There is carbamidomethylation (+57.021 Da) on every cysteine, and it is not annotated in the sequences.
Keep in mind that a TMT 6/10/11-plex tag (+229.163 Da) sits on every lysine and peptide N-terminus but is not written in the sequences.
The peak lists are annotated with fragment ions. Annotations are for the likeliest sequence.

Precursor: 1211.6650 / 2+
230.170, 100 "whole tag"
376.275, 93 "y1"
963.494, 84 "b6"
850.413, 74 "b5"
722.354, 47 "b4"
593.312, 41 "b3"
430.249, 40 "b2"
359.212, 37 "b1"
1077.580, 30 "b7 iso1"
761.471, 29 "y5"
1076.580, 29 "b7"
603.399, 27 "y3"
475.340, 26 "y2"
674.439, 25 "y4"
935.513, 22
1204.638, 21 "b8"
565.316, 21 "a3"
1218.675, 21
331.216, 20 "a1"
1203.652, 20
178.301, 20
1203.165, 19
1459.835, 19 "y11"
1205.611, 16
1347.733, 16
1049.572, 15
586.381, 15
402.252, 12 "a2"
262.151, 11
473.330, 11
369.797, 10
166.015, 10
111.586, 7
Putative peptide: EAYEQLLQTENLSAQVK
Conf.: 99%
Other candidates: none close
Calculated mass: 2421.3157 Da
Mass error: -0.1 ppm
Matched intensity: 78%
Backbone bonds with an ion: 13 of 16
Order taken from the database: T9-L12

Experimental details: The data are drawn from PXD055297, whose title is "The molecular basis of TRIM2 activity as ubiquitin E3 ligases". The study's record names Homo sapiens and Mus musculus. The sample: method: TMT isobaric labelling, high pH reversed-phase fractionation, nanoLC-MS/MS DDA; fraction: fraction 11. Enzyme used for proteolysis: trypsin. These are HCD spectra.